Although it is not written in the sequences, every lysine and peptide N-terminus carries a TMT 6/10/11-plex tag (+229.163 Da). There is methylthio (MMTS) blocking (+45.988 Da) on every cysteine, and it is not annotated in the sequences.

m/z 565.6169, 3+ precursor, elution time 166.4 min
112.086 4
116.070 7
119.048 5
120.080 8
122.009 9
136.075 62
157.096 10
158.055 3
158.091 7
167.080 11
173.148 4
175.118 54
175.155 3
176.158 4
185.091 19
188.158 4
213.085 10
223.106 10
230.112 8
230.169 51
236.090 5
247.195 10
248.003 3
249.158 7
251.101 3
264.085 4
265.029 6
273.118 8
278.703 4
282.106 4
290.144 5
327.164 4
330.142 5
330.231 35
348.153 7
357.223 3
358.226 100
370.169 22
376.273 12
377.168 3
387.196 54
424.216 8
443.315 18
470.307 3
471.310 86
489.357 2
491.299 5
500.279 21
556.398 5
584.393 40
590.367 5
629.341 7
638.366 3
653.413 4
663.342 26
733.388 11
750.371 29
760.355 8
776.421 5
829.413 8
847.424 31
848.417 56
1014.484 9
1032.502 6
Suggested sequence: QLICDPSYIPDR
Estimated confidence: 99%
Close rivals: nothing close
Mods: only the fixed ones; Calculated mass: 1693.8371 Da; Explained intensity: 84%; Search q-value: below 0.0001; Observed mass: 1693.829 Da; Order not shown by the fragments: none
Annotated peaks: 358.226: b1; 471.310: b2; 136.075: imm(Y); 848.417: b5; 387.196: y3; 175.118: y1; 230.169: intact tag; 584.393: b3; 330.231: a1; 847.424: y7; 750.371: y6; 663.342: y5; 370.169: y3-NH3; 500.279: y4; 185.091: internal PS; 443.315: a2; 167.080: internal PS-H2O; 733.388: b4; 213.085: internal DP; 223.106: internal SY-CO; 157.096: internal PS-CO; 1014.484: b7-H2O; 273.118: y2-NH3; 829.413: y7-H2O; 424.216: y7++; 158.091: y1-NH3; 348.153: internal PSY; 265.029: internal CD; 1032.502: b7; 556.398: a3; 290.144: y2; 330.142: internal PSY-H2O; 112.086: imm(R-NH3); 251.101: internal SY

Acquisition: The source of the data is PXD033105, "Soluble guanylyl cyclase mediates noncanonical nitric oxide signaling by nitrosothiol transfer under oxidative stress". The study covers Mus musculus and Rattus norvegicus. The digest was prepared with trypsin. Recorded on Q Exactive HF.